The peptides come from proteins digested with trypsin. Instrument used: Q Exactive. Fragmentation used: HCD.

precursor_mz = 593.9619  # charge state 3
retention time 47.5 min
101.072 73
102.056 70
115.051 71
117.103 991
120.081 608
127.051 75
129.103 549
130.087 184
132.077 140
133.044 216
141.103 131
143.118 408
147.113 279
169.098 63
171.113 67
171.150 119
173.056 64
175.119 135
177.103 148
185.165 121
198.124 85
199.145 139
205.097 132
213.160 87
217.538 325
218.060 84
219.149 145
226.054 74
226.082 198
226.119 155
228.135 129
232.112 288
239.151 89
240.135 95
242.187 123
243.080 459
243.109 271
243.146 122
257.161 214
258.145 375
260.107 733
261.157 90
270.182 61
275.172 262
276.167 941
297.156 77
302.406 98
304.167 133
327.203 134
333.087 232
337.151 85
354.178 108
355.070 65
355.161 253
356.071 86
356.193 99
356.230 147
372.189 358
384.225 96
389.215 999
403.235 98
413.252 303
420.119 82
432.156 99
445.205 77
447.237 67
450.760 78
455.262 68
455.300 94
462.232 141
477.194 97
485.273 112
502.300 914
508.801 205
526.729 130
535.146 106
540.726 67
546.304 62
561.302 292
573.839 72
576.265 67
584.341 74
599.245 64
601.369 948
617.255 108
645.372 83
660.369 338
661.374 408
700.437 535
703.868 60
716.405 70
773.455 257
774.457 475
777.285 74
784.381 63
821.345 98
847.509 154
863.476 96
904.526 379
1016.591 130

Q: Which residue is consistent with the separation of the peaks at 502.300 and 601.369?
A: Gap 99.069: valine (V), residue mass 99.068.

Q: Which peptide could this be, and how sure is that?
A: VC(cam)GDSDK(gg)GFVVINQK (99%)

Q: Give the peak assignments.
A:
ion	m/z
Q immonium	101.07
F immonium	120.08
y1-H2O	129.10
y1-NH3	130.09
C(cam) immonium	133.04
y1	147.11
a2	232.11
y2-H2O	257.16
y2-NH3	258.15
b2	260.11
y2	275.17
int. GFV	304.17
int. VIN	327.20
int. C(cam)GD	333.09
int. INQ	356.19
y3-NH3	372.19
y3	389.22
int. GFVV	403.24
int. C(cam)GDS	420.12
b4	432.16
int. SDK(gg)	445.21
int. K(gg)GF	447.24
int. VINQ	455.26
y4-NH3	485.27
y4	502.30
b9++	540.73
int. K(gg)GFV	546.30
y9++	573.84
y5-NH3	584.34
y5	601.37
y6	700.44
y7	847.51
y8	904.53

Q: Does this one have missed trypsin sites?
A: No site was missed.

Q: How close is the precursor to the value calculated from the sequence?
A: With a calculated m/z of 593.9613, the error comes to +1.0 ppm.